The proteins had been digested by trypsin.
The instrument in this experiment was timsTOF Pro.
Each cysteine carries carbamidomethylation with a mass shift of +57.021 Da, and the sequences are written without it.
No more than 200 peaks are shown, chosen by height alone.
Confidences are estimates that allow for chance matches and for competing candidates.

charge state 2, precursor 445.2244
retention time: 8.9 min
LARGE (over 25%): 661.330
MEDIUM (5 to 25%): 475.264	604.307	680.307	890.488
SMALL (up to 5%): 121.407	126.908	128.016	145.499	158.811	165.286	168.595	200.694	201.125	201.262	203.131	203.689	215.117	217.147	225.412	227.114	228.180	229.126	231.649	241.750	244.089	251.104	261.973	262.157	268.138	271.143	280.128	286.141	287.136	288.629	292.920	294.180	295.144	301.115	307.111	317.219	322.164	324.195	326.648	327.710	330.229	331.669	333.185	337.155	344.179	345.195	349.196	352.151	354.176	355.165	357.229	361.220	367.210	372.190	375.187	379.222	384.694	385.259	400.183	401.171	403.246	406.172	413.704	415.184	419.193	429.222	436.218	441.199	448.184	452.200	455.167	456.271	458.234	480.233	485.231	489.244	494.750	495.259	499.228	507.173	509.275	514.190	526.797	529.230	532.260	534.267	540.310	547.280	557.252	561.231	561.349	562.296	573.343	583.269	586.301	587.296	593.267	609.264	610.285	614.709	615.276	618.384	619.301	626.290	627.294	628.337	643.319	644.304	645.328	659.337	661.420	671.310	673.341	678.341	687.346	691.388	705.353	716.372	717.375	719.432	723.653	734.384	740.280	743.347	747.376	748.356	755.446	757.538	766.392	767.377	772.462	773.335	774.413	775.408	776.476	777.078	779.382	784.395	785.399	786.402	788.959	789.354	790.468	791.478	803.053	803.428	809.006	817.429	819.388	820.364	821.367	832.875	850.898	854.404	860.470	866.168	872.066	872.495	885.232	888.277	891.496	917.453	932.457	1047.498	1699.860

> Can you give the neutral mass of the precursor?
888.434 Da, from (m/z − 1.00728) × 2.

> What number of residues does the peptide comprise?
Its length is 8 residues.

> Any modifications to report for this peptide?
No, there is none to report.

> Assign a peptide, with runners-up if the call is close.
* DLGENVSR (confidence 99%)

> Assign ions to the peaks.
361.22,y3
475.26,y4
604.31,y5
661.33,y6
774.41,y7
286.14,b3
415.18,b4
529.23,b5
458.23,y4-NH3
229.13,y4-H2O++
586.30,y5-H2O
643.32,y6-H2O
644.30,y6-NH3
322.16,y6-H2O++
610.29,b6-H2O
201.13,a2
436.22,parent-H2O++
301.12,internal-GEN
400.18,internal-GENV